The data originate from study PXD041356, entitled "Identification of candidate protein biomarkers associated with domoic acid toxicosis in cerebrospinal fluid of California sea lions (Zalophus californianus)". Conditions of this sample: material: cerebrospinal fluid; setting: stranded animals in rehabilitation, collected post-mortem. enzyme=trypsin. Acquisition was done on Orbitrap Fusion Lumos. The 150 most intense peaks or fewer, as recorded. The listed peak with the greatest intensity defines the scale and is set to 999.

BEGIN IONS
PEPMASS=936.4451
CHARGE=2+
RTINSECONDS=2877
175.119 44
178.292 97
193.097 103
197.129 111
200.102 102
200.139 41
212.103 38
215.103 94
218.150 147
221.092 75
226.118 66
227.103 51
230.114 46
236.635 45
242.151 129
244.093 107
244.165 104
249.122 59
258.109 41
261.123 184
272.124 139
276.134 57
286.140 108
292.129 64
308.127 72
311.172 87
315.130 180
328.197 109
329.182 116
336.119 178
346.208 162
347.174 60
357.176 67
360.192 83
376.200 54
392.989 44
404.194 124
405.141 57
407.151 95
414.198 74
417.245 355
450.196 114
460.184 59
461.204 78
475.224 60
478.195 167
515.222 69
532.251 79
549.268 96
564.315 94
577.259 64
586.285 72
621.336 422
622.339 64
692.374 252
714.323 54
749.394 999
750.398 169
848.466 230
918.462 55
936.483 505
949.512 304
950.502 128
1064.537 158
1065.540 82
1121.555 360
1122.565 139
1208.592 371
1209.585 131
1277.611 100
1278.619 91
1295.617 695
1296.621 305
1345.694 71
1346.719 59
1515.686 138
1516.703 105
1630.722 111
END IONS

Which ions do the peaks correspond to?
218.15 (y(2)), 346.21 (y(3)), 417.25 (y(4)), 564.32 (y(5)), 621.34 (y(6)), 692.37 (y(7)), 749.39 (y(8)), 848.47 (y(9)), 949.51 (y(10)), 1064.54 (y(11)), 1121.56 (y(12)), 1208.59 (y(13)), 1295.62 (y(14)), 1630.72 (y(17)), 242.15 (b(3)), 357.18 (b(4)), 414.20 (b(5)), 577.26 (b(6)), 200.14 (y(2)-H2O), 328.20 (y(3)-H2O), 329.18 (y(3)-NH3), 1277.61 (y(14)-H2O), 549.27 (a(6)), 193.10 (int(GY-CO)), 200.10 (int(AQ)), 215.10 (int(VN(deam))), 221.09 (int(GY)), 272.12 (int(VN(deam)G)), 276.13 (int(AGF)), 286.14 (int(AVN(deam))), 308.13 (int(GYS)), 336.12 (int(N(deam)GY)), 347.17 (int(FAQ)), 404.19 (int(GFAQ)), 622.34 (y(6) iso1), 750.40 (y(8) iso1), 1065.54 (y(11) iso1), 1122.57 (y(12) iso1), 1278.62 (y(14)-H2O iso1), 1296.62 (y(14) iso1)

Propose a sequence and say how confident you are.
AAVN(deam)GYSSGDTVGAGFAQAK 99%

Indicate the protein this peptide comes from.
Heat shock 70 kDa protein 12A (HSPA12A, A0A6J2D799), residues 278 to 297.